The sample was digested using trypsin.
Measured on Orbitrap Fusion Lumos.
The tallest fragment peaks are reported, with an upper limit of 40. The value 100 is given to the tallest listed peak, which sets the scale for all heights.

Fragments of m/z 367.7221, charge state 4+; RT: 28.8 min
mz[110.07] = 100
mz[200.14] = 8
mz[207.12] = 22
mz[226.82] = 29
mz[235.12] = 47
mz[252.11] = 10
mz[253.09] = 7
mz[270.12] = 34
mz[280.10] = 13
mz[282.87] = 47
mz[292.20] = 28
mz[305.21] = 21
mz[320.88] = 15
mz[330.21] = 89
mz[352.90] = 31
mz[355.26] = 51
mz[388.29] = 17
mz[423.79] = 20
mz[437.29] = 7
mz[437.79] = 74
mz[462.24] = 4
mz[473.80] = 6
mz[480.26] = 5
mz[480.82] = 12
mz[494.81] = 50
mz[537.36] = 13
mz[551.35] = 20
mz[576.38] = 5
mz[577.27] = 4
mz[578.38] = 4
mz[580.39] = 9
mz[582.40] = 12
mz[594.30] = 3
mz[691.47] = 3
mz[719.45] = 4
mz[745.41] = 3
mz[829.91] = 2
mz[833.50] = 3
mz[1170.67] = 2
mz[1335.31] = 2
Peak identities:
110.07	H immonium
207.12	internal PH-CO
235.12	internal PH
252.11	y2-H2O+
253.09	y2-NH3+
270.12	y2+
292.20	b2+++
305.21	intact tag
330.21	b3+++
437.79	b2++
462.24	y4-H2O+
480.26	y4+
494.81	b3++
551.35	b4++
577.27	y5-NH3+
594.30	y5+
Possible peptides: {"[TMTpro]-K[TMTpro]HNLPHN": "95%"}
Modified residues: a TMTpro tag on the N-terminus and a TMTpro tag on K1 | Matched intensity: 62% | Cleavages seen: 4 of 6 | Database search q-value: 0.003 | Precursor neutral mass: 1466.859 Da | Order not fixed by the main ion series: K1-H2, H6-N7